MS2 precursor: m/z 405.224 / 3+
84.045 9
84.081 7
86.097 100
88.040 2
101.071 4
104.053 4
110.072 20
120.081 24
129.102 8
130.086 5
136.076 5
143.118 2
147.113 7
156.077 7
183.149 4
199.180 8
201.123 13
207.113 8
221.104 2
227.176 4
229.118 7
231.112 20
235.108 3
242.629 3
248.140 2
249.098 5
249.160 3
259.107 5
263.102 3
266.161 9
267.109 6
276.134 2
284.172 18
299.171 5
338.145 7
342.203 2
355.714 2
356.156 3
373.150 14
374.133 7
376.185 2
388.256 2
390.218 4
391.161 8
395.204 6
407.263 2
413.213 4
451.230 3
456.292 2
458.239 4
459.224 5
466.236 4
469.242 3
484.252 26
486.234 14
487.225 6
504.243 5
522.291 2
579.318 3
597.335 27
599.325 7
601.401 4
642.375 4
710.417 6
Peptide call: QFDLLLAEHK (confidence 0.99)
Elemental formula: C56H88N14O16
Calculated monoisotopic mass: 1212.6503 Da
Matched intensity: 81%
Protein: Ataxin-7-like protein 1 (ATXN7L1, Q9ULK2)
Residues: 331-340
Protein's organism: Homo sapiens
Assignments: y(1) (147.113), y(2) (284.172), y(3) (413.213), y(3)++ (207.113), y(4) (484.252), y(4)++ (242.629), y(5) (597.335), y(5)++ (299.171), y(6) (710.417), y(6)++ (355.714), b(2) (276.134), b(3) (391.161), b(4) (504.243), y(1)-H2O (129.102), y(1)-NH3 (130.086), y(2)-H2O (266.161), y(3)-H2O (395.204), y(4)-H2O (466.236), b(2)-NH3 (259.107), b(3)-H2O (373.150), b(3)-NH3 (374.133), b(4)-H2O (486.234), a(1) (101.071), a(2) (248.140), internal LL-CO (199.180), internal DL-CO (201.123), internal LL (227.176), internal DL (229.118), internal FD-CO (235.108), internal EH-H2O (249.098), internal FD (263.102), internal EH (267.109), internal AEH (338.145), internal DLL (342.203), internal FDL (376.185), internal LAEH (451.230), immonium E-H2O (84.045), immonium K-NH3 (84.081), immonium L/I (86.097), immonium D (88.040), immonium H (110.072), immonium F (120.081)

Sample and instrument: The material is from Homo sapiens. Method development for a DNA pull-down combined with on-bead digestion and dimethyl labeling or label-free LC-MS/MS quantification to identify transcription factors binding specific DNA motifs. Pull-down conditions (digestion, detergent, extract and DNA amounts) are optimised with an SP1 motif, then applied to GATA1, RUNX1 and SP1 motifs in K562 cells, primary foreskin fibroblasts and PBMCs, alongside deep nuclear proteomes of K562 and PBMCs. The protease here was trypsin. Ions fragmented via HCD.